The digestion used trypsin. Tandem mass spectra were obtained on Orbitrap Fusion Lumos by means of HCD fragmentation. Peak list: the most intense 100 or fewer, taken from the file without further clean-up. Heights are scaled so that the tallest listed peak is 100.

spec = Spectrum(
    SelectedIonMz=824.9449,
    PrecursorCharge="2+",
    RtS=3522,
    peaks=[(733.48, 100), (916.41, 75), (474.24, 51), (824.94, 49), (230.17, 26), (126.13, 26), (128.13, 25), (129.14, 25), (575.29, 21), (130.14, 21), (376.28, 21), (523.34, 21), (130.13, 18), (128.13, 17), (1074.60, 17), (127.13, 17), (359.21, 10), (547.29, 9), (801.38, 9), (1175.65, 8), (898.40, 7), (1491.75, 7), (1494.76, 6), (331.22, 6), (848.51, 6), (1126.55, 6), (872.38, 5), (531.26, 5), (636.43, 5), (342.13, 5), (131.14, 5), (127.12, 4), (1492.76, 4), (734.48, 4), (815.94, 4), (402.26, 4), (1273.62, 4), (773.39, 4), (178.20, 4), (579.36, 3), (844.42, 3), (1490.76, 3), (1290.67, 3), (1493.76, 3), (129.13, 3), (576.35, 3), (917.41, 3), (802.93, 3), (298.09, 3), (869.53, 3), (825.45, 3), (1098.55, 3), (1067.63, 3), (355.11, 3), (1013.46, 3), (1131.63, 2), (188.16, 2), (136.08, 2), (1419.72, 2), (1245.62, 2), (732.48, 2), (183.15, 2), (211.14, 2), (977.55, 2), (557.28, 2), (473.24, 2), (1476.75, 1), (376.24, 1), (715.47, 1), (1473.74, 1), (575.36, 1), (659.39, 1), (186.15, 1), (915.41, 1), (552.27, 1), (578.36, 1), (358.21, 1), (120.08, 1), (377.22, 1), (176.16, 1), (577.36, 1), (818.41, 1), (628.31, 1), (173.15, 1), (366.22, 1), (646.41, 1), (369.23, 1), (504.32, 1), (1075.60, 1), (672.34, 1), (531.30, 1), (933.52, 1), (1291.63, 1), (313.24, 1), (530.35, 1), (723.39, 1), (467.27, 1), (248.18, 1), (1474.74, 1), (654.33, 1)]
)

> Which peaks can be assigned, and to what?
mz,ion
376.28,y1 +K[TMT6plex]
523.34,y2 +F
636.43,y3 +L
733.48,y4 +P
848.51,y5 +D
977.55,y6 +E
1074.60,y7 +P
1175.65,y8 +T
1290.67,y9 +D
359.21,b1 +[TMT6plex]-E
474.24,b2 +D
575.29,b3 +T
672.34,b4 +P
801.38,b5 +E
916.41,b6 +D
1013.46,b7 +P
1126.55,b8 +L
1273.62,b9 +F
715.47,y4-H2O
557.28,b3-H2O
654.33,b4-H2O
898.40,b6-H2O
331.22,a1
547.29,a3
773.39,a5
1098.55,a8
1245.62,a9
815.94,p-H2O²⁺
824.94,p²⁺
183.15,internal PL-CO
211.14,internal PL
342.13,internal PED
358.21,internal PLF
473.24,internal DPLF
552.27,internal PEDPL
120.08,immonium F
230.17,whole tag
126.13,tag reporter
127.12,tag reporter
127.13,tag reporter
128.13,tag reporter
128.13,tag reporter
129.13,tag reporter
129.14,tag reporter
130.13,tag reporter
130.14,tag reporter
131.14,tag reporter
734.48,y4 13C
825.45,p²⁺ 13C
917.41,b6 13C
1075.60,y7 13C

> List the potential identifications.
[TMT6plex]-EDTPEDPLFK[TMT6plex] 99%

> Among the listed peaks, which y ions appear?
y1, y2, y3, y4, y5, y6, y7, y8 and y9.

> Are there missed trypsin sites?
Missed sites: 0.

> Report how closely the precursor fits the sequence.
Calculated m/z: 824.9454; error: -0.5 ppm.